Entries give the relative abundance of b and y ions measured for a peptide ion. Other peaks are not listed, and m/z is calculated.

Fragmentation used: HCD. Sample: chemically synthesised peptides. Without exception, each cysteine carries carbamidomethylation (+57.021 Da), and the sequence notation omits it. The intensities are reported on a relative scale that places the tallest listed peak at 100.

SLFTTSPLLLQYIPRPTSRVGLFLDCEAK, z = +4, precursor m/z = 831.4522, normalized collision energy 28
147.113	12	y1
201.123	28	b2
218.150	12	y2
348.192	15	b3
449.239	7	b4
507.223	8	y4
788.423	9	y20^3+
826.118	6	y21^3+
896.163	100	y23^3+
923.486	9	y16^2+
925.174	43	y24^3+
958.856	23	y25^3+
960.540	5	b9
992.539	24	y26^3+
992.872	46	b26^3+
1041.562	13	y27^3+
1061.559	11	y18^2+
1125.589	14	y19^2+
1151.577	7	y10
1182.131	14	y20^2+
1238.673	6	y21^2+
1343.741	12	y23^2+
1387.257	5	y24^2+

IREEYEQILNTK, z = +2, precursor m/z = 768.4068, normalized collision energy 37
147.113	23	y1
248.160	40	y2
270.192	5	b2
362.203	25	y3
399.235	3	b3
410.695	10	b6^2+
474.725	8	b7^2+
475.287	14	y4
528.278	19	b4
531.267	2	b8^2+
588.372	3	y5
691.341	21	b5
711.865	1	y11^2+
716.430	1	y6
820.384	53	b6
845.473	1	y7
948.442	100	b7
1061.526	41	b8
1174.610	18	b9
1266.621	1	y10
1288.653	16	b10
1389.701	2	b11

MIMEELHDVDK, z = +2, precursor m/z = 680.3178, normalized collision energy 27
147.113	16	y1
245.132	44	b2
262.140	9	y2
361.208	8	y3
376.172	8	b3
476.235	17	y4
492.735	5	y8^2+
558.255	60	y9^2+
613.294	18	y5
614.798	22	y10^2+
726.378	19	y6
855.421	18	y7
984.463	32	y8
999.427	8	b8
1098.496	8	b9
1115.504	100	y9
1213.523	10	b10
1228.588	10	y10

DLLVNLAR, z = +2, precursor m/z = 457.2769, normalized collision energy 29
175.119	7	y1
229.118	63	b2
246.156	4	y2
286.679	1	y5^2+
342.202	23	b3
343.221	7	y6^2+
359.240	5	y3
441.271	2	b4
473.283	65	y4
572.352	100	y5
668.398	2	b6
685.436	85	y6

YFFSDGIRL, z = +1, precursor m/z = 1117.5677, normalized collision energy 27
311.139	2	b2
458.309	100	y4
717.288	2	b6
807.436	2	y7
830.372	3	b7
986.473	10	b8

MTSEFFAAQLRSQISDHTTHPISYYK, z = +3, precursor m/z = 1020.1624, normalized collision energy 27
147.113	7	y1
233.095	29	b2
310.176	14	y2
449.170	14	b4
473.239	15	y3
560.271	15	y4
623.814	29	y10^2+
724.844	16	y12^2+
770.408	53	y6
966.982	15	y16^2+
975.462	24	b17^2+
1025.986	24	b18^2+
1109.563	19	y9
1123.072	50	y19^2+
1145.039	29	b20^2+
1158.590	66	y20^2+
1232.124	100	y21^2+
1246.621	18	y10
1250.108	16	b22^2+
1305.659	55	y22^2+
1370.180	15	y23^2+
1413.696	61	y24^2+
1456.687	14	b25^2+
1464.220	24	y25^2+

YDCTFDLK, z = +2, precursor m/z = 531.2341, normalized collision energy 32
147.113	20	y1
260.197	57	y2
279.098	33	b2
375.224	19	y3
392.189	4	y6^2+
439.128	8	b3
449.702	1	y7^2+
522.292	25	y4
623.340	32	y5
783.371	86	y6
898.398	100	y7

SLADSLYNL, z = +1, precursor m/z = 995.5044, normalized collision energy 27
201.123	34	b2
246.145	20	y2
272.160	15	b3
387.187	72	b4
409.208	26	y3
474.219	57	b5
522.292	23	y4
587.304	100	b6
609.324	12	y5
750.367	90	b7
795.388	13	y7
864.410	36	b8

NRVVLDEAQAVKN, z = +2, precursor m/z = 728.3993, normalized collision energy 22
133.061	5	y1
261.156	100	y2
271.151	5	b2
360.224	24	y3
370.220	3	b3
431.261	13	y4
449.243	6	b8^2+
469.288	10	b4
513.272	28	b9^2+
548.791	97	b10^2+
559.320	7	y5
582.372	9	b5
598.325	55	b11^2+
630.357	13	y6
662.373	24	b12^2+
671.378	22	y12^2+
697.399	50	b6
759.400	40	y7
826.442	14	b7
874.427	5	y8
1025.537	16	b9
1096.575	37	b10
1185.647	3	y11
1195.643	100	b11

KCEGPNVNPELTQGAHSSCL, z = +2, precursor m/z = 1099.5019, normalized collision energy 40
132.102	2	y1
289.133	42	b2
292.133	38	y2
379.165	6	y3
418.175	30	b3
466.197	9	y4
475.197	14	b4
537.256	9	y10^2+
563.253	5	b10^2+
603.255	100	y5
674.293	20	y6
686.293	26	b6
731.314	36	y7
785.361	34	b7
899.404	38	b8
960.420	22	y9
1073.504	10	y10
1125.499	6	b10
1238.583	7	b11
1299.600	19	y12